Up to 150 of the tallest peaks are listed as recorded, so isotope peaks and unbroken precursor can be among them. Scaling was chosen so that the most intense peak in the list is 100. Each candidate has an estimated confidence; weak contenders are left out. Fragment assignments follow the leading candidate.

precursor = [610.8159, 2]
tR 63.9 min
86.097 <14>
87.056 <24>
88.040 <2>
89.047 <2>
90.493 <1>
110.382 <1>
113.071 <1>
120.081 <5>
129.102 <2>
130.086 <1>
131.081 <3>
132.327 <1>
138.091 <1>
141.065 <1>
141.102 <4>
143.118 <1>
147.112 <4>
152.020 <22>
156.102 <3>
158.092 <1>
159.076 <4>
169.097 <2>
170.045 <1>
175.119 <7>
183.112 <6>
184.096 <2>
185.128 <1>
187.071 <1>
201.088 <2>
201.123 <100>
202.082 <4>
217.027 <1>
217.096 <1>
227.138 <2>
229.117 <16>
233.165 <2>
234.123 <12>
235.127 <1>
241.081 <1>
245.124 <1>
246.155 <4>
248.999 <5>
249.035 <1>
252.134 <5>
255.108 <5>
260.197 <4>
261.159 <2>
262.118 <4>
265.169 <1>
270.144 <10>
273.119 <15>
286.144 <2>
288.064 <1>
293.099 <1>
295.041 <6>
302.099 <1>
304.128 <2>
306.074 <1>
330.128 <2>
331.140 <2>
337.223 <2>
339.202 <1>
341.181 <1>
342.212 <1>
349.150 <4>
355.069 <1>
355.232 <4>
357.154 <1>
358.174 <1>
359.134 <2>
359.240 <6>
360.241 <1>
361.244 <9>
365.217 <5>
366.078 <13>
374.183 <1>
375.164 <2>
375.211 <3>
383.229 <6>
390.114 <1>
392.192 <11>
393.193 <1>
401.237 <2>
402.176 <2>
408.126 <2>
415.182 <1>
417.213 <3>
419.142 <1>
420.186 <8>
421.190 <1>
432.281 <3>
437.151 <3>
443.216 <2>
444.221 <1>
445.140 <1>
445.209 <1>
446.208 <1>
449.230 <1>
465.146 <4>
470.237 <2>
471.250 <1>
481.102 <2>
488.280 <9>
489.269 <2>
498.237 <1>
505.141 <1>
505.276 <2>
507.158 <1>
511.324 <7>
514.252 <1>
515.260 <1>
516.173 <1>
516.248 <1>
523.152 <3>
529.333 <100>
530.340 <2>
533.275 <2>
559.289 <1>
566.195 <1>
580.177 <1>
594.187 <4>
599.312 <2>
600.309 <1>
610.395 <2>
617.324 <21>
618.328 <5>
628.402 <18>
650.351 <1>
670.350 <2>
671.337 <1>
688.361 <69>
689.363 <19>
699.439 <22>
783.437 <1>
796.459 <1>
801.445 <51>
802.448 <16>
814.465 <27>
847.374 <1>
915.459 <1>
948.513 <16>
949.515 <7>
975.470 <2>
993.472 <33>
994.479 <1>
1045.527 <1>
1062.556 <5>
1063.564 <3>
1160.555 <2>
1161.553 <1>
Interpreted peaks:
175.119  y1
246.155  y2
359.240  y3
488.280  y4
617.324  y5
688.361  y6
801.445  y7
948.513  y8
1062.556  y9
159.076  b2
273.119  b3
420.186  b4
533.275  b5
975.470  b9
158.092  y1-NH3
342.212  y3-NH3
599.312  y5-H2O
670.350  y6-H2O
671.337  y6-NH3
783.437  y7-H2O
1045.527  y9-NH3
141.065  b2-H2O
255.108  b3-H2O
402.176  b4-H2O
516.248  b5-NH3
131.081  a2
245.124  a3
392.192  a4
505.276  a5
330.128  int(AEE)
331.140  int(SNF-H2O)
349.150  int(SNF)
443.216  int(LAEE)
86.097  imm L/I
87.056  imm N
120.081  imm F
360.241  y3 isotope
393.193  a4 isotope
421.190  b4 isotope
444.221  int(LAEE) isotope
618.328  y5 isotope
689.363  y6 isotope
802.448  y7 isotope
949.515  y8 isotope
1063.564  y9 isotope
Top hit: ASNFLAEELAR (very strong, 99%)
Modifications: none; Bond coverage: 9 of 10; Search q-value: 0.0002; Organism: Segatella baroniae; Precursor neutral mass: 1219.617 Da

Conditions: Species: Segatella baroniae B14. Prevotella bryantii B14 was grown anaerobically with or without monensin (ethanol vehicle control) and sampled over 72 h for label-free proteomics. The design compares monensin-treated and control cultures across time points, with triplicate cultures. Conditions of this sample: strain: B14; material: cells; medium: M2-B. Enzyme: trypsin. Instrument used: Q Exactive HF. Fragmentation used: HCD.